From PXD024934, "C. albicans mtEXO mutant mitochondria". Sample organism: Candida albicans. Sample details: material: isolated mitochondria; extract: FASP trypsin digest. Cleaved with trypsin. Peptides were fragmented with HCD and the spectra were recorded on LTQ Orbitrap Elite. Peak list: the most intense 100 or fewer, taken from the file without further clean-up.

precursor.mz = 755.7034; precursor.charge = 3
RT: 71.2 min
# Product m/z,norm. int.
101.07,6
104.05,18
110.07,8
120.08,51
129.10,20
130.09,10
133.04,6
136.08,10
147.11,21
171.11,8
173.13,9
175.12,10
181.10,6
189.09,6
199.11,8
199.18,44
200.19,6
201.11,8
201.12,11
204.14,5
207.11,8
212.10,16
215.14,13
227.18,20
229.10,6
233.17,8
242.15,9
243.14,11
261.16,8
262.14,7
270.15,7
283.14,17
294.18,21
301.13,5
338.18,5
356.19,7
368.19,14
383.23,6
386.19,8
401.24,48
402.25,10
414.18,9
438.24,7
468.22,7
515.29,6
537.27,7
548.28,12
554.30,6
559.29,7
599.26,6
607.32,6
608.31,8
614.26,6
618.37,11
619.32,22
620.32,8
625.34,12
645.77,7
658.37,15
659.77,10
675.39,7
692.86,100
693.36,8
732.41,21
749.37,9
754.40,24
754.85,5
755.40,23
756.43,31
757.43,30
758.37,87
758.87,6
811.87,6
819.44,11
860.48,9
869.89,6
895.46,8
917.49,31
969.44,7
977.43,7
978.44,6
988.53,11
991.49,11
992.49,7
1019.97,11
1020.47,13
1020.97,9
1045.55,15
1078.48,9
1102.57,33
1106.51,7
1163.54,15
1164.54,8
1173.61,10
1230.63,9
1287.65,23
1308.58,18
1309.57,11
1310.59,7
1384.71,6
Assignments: 129.10 is y1-H2O; 130.09 is y1-NH3; 147.11 is y1; 189.09 is y3++; 199.18 is a2; 200.19 is a2 13C; 227.18 is b2; 262.14 is y2; 811.87 is y14++; 969.44 is y17++; 977.43 is y8; 978.44 is y8 13C; 1019.97 is y18++; 1020.47 is y18++ 13C; 1020.97 is y18++ 13C2; 1078.48 is y9; 1308.58 is y11; 1309.57 is y11 13C; 1310.59 is y11 13C2
Assignment: LLTSLDNSITETSNNERDDK
Probability: 0.90
Error: +5.1 ppm
Bonds covered: 9 of 19
Protein match: Eukaryotic translation initiation factor 3 subunit C (NIP1, Q5AML1)
Location: 154-173
Species: Candida albicans
Measured neutral mass: 2264.088 Da
Residues the ladder does not order: S4-D6, N7-I9, T10-E11, S13-R17
Probable second peptide in the scan: LSFGDGDSIASASQR (2+), giving 175.12 is y1; 201.12 is b2; 548.28 is y5; 619.32 is y6; 732.41 is y7; 819.44 is y8; 991.49 is y10; 1106.51 is y11; 1163.54 is y12